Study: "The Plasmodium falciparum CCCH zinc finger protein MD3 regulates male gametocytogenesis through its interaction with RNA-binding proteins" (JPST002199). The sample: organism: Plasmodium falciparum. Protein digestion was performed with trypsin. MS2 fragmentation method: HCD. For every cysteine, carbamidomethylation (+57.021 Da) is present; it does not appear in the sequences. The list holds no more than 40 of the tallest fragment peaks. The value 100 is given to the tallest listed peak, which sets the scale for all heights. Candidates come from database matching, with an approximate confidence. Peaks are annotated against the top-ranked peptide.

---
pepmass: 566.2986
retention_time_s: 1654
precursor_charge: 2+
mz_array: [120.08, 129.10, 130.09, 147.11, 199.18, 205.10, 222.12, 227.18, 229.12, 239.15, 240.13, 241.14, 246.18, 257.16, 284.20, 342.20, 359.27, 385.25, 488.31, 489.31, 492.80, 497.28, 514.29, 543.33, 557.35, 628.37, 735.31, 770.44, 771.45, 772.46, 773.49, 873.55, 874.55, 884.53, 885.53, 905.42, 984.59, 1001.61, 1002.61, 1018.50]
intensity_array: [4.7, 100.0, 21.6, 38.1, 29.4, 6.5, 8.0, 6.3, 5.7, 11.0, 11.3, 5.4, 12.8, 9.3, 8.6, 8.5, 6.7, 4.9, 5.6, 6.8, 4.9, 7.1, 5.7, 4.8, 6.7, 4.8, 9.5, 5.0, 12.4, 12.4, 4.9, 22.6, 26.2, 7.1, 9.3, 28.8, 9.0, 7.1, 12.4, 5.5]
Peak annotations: 147.11 [y1+ +K], 905.42 [y8+], 1018.50 [y9+ +L], 227.18 [b2+ +LL], 284.20 [b3+ +G], 129.10 [y1-H2O+], 130.09 [y1-NH3+], 199.18 [a2+], 385.25 [LGLT internal]
Shortlist:
1. LLGLTNEEDK, confident, 99%
PTMs: none | Elemental formula: C48H82N12O19 | Precursor error: +0.6 ppm | Backbone bonds with an ion: 4 of 9 | Observed mass: 1130.583 Da | Residues whose order the peaks leave open: L4-D9